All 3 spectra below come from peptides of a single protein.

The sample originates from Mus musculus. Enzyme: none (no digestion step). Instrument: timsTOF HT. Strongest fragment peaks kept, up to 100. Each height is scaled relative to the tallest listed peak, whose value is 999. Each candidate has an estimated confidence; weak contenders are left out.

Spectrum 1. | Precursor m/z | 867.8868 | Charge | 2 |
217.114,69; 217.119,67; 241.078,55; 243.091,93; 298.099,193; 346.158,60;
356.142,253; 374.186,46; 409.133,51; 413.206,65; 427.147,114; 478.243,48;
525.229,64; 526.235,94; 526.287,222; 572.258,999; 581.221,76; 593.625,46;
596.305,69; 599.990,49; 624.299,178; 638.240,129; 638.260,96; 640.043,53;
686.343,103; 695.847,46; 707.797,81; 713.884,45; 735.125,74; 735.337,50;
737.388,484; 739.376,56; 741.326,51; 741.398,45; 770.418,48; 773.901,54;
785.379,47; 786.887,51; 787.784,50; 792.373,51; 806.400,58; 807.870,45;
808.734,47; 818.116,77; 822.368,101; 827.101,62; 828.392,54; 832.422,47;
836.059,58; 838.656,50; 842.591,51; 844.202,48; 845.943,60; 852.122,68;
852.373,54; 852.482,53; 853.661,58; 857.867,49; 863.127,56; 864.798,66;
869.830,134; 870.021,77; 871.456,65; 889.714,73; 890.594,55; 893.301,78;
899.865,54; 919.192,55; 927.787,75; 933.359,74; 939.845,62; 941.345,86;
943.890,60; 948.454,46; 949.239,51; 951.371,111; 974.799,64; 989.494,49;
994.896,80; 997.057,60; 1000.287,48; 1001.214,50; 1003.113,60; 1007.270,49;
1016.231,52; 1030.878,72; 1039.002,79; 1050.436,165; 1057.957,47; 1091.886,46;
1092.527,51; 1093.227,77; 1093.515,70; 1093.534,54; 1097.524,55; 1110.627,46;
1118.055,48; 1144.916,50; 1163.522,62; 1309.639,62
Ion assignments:
217.119,y2
346.158,y3
572.258,y5
1097.524,y10
298.099,b3
427.147,b4
581.221,b6
638.240,b7
951.371,b10
1050.436,b11
1163.522,b12
409.133,b4-H2O
933.359,b10-H2O
413.206,internal-PSEV
525.229,internal-PGGPSE
526.287,internal-PSEVL
Ranked matches:
1. [Gln->pyro-Glu]-QGEEPGGPSEVLPEEPT (confidence 99%)

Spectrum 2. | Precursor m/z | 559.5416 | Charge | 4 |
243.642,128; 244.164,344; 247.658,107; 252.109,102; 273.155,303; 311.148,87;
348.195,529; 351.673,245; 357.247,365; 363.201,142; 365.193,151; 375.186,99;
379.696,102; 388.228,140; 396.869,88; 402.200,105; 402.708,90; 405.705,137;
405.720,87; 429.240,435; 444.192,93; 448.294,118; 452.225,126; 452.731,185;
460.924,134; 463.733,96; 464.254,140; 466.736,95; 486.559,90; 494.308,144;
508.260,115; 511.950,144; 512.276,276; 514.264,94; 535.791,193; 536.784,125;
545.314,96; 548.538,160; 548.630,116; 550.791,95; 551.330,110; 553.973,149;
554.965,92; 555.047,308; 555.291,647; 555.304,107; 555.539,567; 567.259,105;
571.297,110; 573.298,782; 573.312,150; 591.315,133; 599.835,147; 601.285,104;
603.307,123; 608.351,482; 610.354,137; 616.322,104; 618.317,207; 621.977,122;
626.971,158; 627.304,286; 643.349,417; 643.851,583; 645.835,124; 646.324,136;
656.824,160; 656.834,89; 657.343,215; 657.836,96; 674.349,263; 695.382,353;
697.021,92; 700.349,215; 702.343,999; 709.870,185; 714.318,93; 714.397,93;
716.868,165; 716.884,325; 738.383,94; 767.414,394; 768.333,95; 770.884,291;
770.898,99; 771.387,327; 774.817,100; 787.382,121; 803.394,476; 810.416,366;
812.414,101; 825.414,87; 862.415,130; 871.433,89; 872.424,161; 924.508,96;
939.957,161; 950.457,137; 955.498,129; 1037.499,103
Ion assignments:
244.164,y2
357.247,y3
494.308,y4
247.658,y4++
551.330,y5
608.351,y6
695.382,y7
348.195,y7++
810.416,y8
405.705,y8++
535.791,y10++
599.835,y11++
643.349,y12++
429.240,y12+++
716.884,y13++
767.414,y14++
511.950,y14+++
554.965,y15+++
573.298,b5
702.343,b6
351.673,b6++
803.394,b7
402.200,b7++
950.457,b8
1037.499,b9
656.834,b11++
770.884,b13++
514.264,b13+++
871.433,b16++
939.957,b17++
626.971,b17+++
697.021,b19+++
591.315,y6-NH3
466.736,b8-H2O++
862.415,b16-H2O++
674.349,a6
555.047,p-H2O++++
555.291,p-NH3++++
252.109,internal-GGH
363.201,internal-FSK
365.193,internal-GGHL
464.254,internal-TFSK
555.304,y15+++ iso1
555.539,p-NH3++++ iso1
627.304,b17+++ iso1
643.851,y12++ iso1
771.387,b13++ iso1
Ranked matches:
1. STRDLETFSKFLDSGGHLPK (confidence 99%)

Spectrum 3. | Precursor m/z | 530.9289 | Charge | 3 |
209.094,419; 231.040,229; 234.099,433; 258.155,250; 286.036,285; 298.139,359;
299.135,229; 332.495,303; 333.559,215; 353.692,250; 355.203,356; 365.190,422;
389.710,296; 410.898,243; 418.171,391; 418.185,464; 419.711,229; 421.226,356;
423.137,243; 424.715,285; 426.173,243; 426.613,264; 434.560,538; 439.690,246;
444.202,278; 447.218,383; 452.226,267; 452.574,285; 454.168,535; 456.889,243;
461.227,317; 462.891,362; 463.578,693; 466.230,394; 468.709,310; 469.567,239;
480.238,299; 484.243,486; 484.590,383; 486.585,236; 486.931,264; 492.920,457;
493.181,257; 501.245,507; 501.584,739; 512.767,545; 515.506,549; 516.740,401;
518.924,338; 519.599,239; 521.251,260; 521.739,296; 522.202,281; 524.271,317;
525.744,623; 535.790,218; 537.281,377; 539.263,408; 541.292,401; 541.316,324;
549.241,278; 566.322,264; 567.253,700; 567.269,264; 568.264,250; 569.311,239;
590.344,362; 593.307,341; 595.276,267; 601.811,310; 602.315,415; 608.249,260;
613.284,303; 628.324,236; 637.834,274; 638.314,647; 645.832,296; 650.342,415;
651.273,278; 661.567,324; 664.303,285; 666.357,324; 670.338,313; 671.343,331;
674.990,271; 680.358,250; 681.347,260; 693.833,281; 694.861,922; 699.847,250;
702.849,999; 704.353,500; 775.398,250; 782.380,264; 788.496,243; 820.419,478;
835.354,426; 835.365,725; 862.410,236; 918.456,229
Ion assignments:
541.292,y5
670.338,y6
512.767,y9++
569.311,y10++
637.834,y11++
666.357,y12++
694.861,y13++
463.578,y13+++
454.168,b5
567.253,b6
664.303,b7
461.227,b9++
525.744,b10++
638.314,b12++
702.849,b13++
298.139,y3-H2O
524.271,y5-NH3
549.241,b6-H2O
452.226,b9-H2O++
516.740,b10-H2O++
693.833,b13-H2O++
426.173,a5
365.190,internal-GGHL
Ranked matches:
1. DSGGHLPKEEPKEPA (confidence 99%)

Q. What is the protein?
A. Protein disulfide-isomerase A2 (Pdia2, D3Z6P0).

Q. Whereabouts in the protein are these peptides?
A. QGEEPGGPSEVLPEEPT (21-37), STRDLETFSKFLDSGGHLPK (483-502), DSGGHLPKEEPKEPA (495-509).

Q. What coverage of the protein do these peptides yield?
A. Coverage: 44 of 527 residues, 8%.